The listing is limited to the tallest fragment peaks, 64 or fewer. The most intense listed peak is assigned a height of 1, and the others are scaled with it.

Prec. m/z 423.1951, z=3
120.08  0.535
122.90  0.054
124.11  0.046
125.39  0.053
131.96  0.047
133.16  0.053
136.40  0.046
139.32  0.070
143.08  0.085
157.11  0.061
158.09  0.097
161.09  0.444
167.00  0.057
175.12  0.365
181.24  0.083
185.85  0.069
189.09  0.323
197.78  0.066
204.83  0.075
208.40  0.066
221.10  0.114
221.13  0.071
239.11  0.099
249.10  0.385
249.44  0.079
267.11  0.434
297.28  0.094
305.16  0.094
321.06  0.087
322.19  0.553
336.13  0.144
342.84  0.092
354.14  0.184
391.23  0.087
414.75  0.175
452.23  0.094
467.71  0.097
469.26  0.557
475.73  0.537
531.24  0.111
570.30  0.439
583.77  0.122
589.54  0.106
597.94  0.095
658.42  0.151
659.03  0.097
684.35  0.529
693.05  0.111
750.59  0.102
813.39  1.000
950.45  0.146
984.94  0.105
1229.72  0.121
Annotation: F immonium (120.08) | y1-H2O (157.11) | y1-NH3 (158.09) | a2 (161.09) | y1 (175.12) | b2 (189.09) | internal EH-CO (239.11) | internal EH-H2O (249.10) | internal EH (267.11) | y2-NH3 (305.16) | y2 (322.19) | internal SEH-H2O (336.13) | internal SEH (354.14) | y3-NH3 (452.23) | y3 (469.26) | y7²⁺ (475.73) | y8-H2O²⁺ (531.24) | y4 (570.30) | y9²⁺ (583.77) | y5 (684.35) | y6 (813.39) | y7 (950.45)
Best match: TSEHENTFFR [firm]
Modifications: none | Formula: C55H78N16O19 | Monoisotopic mass: 1266.5629 Da | Explained intensity: 73% | Cleavages seen: 9 of 9 | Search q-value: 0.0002 | Protein: Reaction center protein L chain (THSYN_31125, A0A2K8UIJ7) | Position in protein: 209-218 | Observed mass: 1266.563 Da | Stretches of unproven order: none

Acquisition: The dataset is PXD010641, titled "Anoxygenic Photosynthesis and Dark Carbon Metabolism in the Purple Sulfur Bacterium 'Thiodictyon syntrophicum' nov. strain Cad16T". Organism(s): Candidatus Thiodictyon syntrophicum str. Cad16. Cell pellets lysed in sodium deoxycholate, sonicated, digested with iST kit; nanoLC C18 column, Q Exactive DDA, label-free quantification with MaxQuant. Conditions of this sample: strain: Cad16T; genome: GCA_002813775.1; material: cells from in situ dialysis bag culture; medium: autotrophic Pfennig's medium II; setting: Lake Cadagno chemocline, in situ. The digesting enzyme was trypsin. The fragmentation method was HCD, and the measurements were made on Q Exactive.